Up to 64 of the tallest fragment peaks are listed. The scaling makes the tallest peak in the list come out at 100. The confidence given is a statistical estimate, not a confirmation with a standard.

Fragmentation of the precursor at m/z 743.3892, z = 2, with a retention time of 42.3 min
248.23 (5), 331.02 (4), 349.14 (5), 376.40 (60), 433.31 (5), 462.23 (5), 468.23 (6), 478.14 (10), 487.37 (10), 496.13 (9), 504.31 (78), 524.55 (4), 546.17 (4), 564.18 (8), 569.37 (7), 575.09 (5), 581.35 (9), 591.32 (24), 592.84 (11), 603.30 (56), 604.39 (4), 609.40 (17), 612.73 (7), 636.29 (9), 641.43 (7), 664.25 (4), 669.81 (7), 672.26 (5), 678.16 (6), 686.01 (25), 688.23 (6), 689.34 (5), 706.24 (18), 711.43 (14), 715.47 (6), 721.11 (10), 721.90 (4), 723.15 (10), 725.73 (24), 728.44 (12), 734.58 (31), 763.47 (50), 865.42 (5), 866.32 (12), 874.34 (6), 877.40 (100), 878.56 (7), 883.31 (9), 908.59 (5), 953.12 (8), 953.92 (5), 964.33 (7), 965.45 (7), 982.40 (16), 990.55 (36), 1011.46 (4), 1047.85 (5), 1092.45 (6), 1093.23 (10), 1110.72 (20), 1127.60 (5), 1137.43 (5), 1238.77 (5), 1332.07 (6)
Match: FGGSFLNC[Carbamidomethyl]VQK[TMT6plex] [0.99]
Elemental formula: C64[13C]4H105N16[15N]O18S | Precursor mass error: -0.7 ppm | Intensity explained: 72% | Bonds covered: 9 of 10 | Organism: Mus musculus | Precursor neutral mass: 1484.764 Da | Order not shown by the fragments: G3-S4
Fragment annotation: 331.02 b4-H2O, 349.14 b4, 376.40 y1, 468.23 a5, 478.14 b5-H2O, 487.37 y2-NH3, 496.13 b5, 504.31 y2, 569.37 y7 2+, 581.35 a6, 591.32 b6-H2O, 603.30 y3, 604.39 y3 isotope, 609.40 b6, 641.43 y9 2+, 669.81 y10 2+, 706.24 b7-NH3, 723.15 b7, 734.58 parent-H2O 2+, 763.47 y4, 865.42 b8-H2O, 866.32 b8-NH3, 877.40 y5, 878.56 y5 isotope, 883.31 b8, 964.33 b9-H2O, 965.45 b9-NH3, 982.40 b9, 990.55 y6, 1092.45 b10-H2O, 1110.72 b10

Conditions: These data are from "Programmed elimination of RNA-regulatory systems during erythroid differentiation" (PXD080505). The study covers Homo sapiens and Mus musculus. Sample conditions: material: sorted blood reticulocytes; method: TMT multiplexed, SPS-MS3 with FAIMS; fraction: BPRP fraction 10. Enzyme: trypsin. Fragmentation by CID. Fragment tolerance: 0.5 m/z.